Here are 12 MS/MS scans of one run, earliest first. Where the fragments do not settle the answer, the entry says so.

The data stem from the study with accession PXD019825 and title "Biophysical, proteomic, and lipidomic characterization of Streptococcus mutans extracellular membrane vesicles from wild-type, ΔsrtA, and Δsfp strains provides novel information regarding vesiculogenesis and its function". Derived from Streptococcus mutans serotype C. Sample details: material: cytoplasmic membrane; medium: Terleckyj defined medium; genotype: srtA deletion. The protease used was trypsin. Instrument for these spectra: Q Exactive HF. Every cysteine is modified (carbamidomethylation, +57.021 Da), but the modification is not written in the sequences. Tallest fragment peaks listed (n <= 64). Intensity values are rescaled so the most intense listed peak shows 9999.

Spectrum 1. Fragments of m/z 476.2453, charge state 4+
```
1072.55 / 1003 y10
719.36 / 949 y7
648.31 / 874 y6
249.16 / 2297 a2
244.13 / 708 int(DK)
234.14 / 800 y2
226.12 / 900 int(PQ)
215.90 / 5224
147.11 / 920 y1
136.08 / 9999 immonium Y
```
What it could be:
1) YLFDKYPQKAEGDLSK 0.90
Molecular formula: C88H132N20O27; Bond coverage: 5 of 15; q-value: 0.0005

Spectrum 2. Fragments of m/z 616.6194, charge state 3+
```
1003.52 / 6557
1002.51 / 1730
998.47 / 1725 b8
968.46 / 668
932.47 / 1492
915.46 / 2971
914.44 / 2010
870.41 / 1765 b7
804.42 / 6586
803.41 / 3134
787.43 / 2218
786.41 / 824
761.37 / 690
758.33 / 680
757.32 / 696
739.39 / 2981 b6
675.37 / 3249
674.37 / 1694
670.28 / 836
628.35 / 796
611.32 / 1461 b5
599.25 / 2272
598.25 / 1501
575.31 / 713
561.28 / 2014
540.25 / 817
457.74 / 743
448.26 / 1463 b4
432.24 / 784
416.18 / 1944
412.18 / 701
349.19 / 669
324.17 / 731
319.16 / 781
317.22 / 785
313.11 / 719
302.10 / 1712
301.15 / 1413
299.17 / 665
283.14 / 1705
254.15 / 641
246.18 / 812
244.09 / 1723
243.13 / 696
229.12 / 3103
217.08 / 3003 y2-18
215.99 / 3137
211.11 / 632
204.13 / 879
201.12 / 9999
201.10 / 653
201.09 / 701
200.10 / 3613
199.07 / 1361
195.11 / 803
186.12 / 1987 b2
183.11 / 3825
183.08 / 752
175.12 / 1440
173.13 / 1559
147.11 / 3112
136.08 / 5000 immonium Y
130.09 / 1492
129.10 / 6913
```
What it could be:
1) KGVYYQMQTAQDSLES 0.90
Molecular formula: C79H122N20O29S; Bond coverage: 6 of 15; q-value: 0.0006

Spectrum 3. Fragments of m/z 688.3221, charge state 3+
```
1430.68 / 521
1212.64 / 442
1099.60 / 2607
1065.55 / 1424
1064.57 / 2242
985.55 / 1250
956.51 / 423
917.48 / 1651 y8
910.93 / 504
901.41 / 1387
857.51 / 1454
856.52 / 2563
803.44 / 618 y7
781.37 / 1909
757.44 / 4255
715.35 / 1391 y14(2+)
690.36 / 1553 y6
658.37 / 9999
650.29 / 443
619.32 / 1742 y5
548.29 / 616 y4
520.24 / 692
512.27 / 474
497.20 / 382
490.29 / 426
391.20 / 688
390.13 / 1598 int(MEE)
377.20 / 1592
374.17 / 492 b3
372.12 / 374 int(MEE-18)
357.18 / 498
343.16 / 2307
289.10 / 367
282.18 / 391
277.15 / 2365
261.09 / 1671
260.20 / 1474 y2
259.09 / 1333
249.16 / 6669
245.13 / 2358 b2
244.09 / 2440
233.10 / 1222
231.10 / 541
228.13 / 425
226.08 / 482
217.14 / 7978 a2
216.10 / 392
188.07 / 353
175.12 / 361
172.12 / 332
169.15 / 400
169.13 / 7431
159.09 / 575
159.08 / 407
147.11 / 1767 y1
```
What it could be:
1) IMEEMGGGGHFNLAACQLK 0.99
Molecular formula: C87H139N25O27S3; Bond coverage: 10 of 18; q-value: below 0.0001
Probable second peptide in the scan: YLNEVVPALTEK (2+, m/z 688.38): 277.15: b2, 377.20: y3, 391.20: b3, 490.29: y4, 520.24: b4, 658.37: y6, 757.44: y7, 985.55: y9, 1099.60: y10

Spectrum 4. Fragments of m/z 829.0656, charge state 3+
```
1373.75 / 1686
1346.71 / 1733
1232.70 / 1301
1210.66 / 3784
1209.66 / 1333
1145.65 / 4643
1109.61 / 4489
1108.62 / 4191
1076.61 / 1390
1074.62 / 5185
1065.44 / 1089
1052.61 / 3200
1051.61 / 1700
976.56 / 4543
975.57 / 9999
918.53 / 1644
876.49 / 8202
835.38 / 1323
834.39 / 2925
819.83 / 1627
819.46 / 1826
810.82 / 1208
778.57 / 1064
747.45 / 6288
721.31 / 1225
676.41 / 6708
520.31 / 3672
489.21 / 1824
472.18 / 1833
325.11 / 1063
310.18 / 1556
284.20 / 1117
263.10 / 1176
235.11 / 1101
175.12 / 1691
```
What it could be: not identified

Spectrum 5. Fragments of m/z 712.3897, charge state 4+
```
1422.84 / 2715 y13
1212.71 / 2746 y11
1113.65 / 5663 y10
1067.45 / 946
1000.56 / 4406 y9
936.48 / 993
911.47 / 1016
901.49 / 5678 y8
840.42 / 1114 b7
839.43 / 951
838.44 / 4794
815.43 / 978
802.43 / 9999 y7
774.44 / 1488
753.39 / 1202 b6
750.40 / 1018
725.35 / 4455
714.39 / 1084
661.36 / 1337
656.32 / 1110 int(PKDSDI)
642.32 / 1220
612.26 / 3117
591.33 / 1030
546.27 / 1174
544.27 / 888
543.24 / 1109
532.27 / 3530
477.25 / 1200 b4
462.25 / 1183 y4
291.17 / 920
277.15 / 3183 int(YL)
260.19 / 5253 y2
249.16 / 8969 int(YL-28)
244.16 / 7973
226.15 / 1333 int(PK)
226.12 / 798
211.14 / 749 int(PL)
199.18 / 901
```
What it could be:
1) ANKYLYSNPTASNPLVLVVPKDSDIK 0.90
Molecular formula: C129H208N32O40; Bond coverage: 11 of 25; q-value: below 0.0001

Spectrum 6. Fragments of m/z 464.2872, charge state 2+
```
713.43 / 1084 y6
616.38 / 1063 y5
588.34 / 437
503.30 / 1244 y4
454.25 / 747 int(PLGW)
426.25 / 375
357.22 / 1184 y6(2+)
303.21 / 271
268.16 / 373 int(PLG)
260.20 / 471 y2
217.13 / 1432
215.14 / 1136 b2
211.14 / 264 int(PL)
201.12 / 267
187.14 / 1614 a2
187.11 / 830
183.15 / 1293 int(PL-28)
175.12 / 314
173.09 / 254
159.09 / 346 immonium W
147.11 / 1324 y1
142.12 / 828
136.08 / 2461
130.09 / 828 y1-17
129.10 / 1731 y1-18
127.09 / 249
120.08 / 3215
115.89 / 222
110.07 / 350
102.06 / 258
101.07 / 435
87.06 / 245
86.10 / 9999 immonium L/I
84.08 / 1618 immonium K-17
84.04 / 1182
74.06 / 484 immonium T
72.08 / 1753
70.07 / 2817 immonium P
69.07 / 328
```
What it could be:
1) LTPLGWLK 0.99
Molecular formula: C46H74N10O10; Bond coverage: 5 of 7; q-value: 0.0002

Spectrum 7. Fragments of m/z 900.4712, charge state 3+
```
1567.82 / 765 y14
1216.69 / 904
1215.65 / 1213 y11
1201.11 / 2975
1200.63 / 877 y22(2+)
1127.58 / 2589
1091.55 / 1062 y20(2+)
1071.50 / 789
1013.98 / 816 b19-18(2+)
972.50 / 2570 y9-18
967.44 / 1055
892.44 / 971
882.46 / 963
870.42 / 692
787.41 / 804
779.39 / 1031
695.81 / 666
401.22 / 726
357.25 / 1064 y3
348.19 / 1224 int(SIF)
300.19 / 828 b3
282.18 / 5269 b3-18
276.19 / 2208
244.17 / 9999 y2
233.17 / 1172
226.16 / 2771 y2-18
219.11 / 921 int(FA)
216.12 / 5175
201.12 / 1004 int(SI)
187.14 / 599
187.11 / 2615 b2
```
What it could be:
1) VSIFASEDGIIHTNPKYDGANIIPK 0.90
Molecular formula: C122H191N31O38; Bond coverage: 7 of 24; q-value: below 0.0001

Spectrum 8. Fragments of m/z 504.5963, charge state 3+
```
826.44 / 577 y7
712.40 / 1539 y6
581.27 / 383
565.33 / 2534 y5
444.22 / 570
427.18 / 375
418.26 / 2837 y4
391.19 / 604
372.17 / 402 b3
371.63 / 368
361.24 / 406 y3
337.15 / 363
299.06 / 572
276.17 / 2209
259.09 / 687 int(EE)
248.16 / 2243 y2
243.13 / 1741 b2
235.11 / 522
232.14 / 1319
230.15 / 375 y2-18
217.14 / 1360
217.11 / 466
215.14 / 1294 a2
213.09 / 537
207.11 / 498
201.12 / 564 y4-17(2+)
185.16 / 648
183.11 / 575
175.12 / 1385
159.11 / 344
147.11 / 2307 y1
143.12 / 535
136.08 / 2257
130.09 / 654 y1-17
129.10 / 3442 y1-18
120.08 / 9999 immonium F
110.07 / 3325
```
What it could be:
1) IEEVGSANFFGITK 0.99
Molecular formula: C69H106N16O22; Bond coverage: 9 of 13; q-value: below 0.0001

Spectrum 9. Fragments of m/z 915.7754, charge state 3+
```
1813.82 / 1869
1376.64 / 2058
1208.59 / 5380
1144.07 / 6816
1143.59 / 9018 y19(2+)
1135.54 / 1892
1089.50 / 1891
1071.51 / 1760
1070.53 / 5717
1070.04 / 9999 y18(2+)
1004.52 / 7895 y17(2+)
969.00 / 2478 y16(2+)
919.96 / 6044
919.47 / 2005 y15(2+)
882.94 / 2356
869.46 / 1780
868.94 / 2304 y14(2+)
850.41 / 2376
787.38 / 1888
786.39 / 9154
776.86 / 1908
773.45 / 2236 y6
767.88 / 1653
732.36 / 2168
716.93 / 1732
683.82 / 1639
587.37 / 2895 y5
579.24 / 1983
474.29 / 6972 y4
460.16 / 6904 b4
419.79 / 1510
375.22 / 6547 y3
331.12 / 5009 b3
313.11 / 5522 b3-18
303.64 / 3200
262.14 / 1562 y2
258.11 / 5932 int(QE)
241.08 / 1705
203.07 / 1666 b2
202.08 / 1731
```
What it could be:
1) DSQEFMAVTPDRTDLEHWLVLDK 0.99
Molecular formula: C121H185N31O40S; Bond coverage: 13 of 22; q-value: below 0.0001

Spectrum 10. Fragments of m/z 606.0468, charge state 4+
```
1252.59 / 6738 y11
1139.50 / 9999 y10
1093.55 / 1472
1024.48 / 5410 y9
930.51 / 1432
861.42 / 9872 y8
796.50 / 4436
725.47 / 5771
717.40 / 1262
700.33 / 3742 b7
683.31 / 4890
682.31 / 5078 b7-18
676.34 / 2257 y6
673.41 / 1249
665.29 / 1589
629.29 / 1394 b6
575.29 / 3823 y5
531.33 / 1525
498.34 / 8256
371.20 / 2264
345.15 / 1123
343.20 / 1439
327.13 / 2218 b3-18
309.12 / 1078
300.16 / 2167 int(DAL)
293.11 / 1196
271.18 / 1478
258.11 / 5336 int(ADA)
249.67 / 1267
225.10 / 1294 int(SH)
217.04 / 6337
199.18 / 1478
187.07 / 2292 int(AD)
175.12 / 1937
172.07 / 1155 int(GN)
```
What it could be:
1) ETNLGNAVADALLDYGQTGFSHK 0.90
Molecular formula: C105H161N29O37; Bond coverage: 8 of 22; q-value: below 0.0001

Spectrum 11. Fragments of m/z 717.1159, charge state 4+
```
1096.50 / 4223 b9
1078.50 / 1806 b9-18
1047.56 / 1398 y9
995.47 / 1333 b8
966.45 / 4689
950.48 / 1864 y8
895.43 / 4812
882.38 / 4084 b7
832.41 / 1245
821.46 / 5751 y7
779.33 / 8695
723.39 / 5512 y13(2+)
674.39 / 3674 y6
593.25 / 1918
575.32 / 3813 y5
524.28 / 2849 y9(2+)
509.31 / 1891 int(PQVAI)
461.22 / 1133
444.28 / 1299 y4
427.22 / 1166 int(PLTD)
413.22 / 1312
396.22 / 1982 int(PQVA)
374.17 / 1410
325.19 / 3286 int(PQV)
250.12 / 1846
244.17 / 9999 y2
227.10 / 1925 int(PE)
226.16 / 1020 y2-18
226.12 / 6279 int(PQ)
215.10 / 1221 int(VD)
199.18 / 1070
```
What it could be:
1) YPLTDYELTPQVAIVDPEFVMTVPK 0.90
Molecular formula: C134H205N27O40S; Bond coverage: 11 of 24; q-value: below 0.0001

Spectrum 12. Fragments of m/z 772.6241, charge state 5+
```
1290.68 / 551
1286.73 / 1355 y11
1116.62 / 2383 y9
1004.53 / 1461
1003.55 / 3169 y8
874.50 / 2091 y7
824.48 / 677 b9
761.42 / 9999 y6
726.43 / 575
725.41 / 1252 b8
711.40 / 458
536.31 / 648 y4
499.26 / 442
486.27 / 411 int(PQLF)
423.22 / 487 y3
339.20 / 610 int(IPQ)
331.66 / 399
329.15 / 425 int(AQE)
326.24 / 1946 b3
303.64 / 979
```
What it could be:
1) VILVGDGAVGSSYAFALVNQGIAQELGIIEIPQLFEK 0.90
Molecular formula: C178H284N42O53; Bond coverage: 10 of 36; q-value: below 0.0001